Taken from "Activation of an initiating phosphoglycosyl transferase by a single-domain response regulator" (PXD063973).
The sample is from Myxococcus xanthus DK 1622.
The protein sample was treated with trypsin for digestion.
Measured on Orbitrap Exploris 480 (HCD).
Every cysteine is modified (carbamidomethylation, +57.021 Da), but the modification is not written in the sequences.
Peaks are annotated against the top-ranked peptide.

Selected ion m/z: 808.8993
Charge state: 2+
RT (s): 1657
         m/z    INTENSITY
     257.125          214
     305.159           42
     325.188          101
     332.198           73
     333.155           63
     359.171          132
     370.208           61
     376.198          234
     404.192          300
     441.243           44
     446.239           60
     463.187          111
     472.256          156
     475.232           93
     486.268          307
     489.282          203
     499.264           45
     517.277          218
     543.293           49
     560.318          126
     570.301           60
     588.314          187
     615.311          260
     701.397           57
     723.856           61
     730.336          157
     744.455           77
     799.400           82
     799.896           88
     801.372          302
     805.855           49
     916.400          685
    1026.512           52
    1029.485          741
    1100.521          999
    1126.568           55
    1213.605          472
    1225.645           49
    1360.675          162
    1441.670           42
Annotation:
486.268  y(4)
615.311  y(5) +E
730.336  y(6) +D
801.372  y(7) +A
916.400  y(8) +D
1029.485  y(9) +L
1100.521  y(10) +A
1213.605  y(11) +L
1360.675  y(12) +F
257.125  b(4)
404.192  b(5) +F
517.277  b(6) +L
588.314  b(7) +A
701.397  b(8) +L
499.264  b(6)-H2O
570.301  b(7)-H2O
376.198  a(5)
489.282  a(6)
560.318  a(7)
799.896  precursor-H2O++
332.198  int(AFL)
333.155  int(GGAF)
Call: AGGAFLALDADEPVDR
ID confidence: 99%
Modifications: none | Explained intensity: 82% | Backbone bonds with an ion: 9 of 15 | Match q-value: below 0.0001 | Protein match: Non-ribosomal peptide synthetase (MXAN_4296, Q1D4F2) | Location: 603-618 | Observed mass: 1615.784 Da | Order not fixed by the main ion series: A1-A4, P13-R16